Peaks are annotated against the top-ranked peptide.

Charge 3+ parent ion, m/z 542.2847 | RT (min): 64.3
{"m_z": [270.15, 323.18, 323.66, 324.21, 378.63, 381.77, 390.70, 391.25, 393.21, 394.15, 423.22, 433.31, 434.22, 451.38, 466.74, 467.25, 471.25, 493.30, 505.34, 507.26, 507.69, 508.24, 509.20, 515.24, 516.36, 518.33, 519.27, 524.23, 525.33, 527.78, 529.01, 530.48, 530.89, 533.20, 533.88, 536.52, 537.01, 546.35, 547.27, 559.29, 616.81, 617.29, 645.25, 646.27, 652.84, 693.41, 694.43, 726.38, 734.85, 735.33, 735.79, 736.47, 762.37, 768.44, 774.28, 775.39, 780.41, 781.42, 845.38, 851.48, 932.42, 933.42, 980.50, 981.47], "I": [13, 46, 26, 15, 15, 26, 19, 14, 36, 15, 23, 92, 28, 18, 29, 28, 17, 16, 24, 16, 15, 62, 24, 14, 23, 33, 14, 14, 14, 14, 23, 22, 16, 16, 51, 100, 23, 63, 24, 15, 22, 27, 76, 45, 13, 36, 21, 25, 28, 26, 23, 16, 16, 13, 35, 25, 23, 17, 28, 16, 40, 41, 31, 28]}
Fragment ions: y3 = 393.21, y4 = 508.24, y5 = 645.25, y5²⁺ = 323.18, y6 = 774.28, y7 = 845.38, y7²⁺ = 423.22, y8 = 932.42, y8²⁺ = 466.74, b1 = 433.31, b2 = 546.35, b3 = 693.41, b4 = 780.41, b5 = 851.48, b6 = 980.50, b7²⁺ = 559.29, b8²⁺ = 617.29, a2 = 518.33, prec-H2O³⁺ = 536.52, b1 iso1 = 434.22, y4 iso1 = 509.20, b2 iso1 = 547.27
Plausible peptides:
1. [+304.2071]-QIFSAEHDAFR	99%
Modified residues: a TMTpro tag on the N-terminus
Formula: C67[13C]7H110N18[15N]2O21
Precursor error: -0.4 ppm
Matched intensity: 50%
Protein: Acyl-[acyl-carrier-protein] dehydrogenase MbtN (KY5_7096, A0A291QKW5)
Observed mass: 1623.832 Da
Order not fixed by the main ion series: A9-R11

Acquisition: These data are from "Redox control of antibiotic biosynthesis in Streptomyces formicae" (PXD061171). Sample species: Streptomyces formicae. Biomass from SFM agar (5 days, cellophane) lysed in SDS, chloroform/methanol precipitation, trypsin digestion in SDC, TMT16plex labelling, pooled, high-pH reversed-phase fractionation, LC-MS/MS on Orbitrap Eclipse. Enzyme used for proteolysis: trypsin. How were the spectra acquired? On Orbitrap Eclipse, using CID. MS2 resolution: low (0.5 m/z tolerance).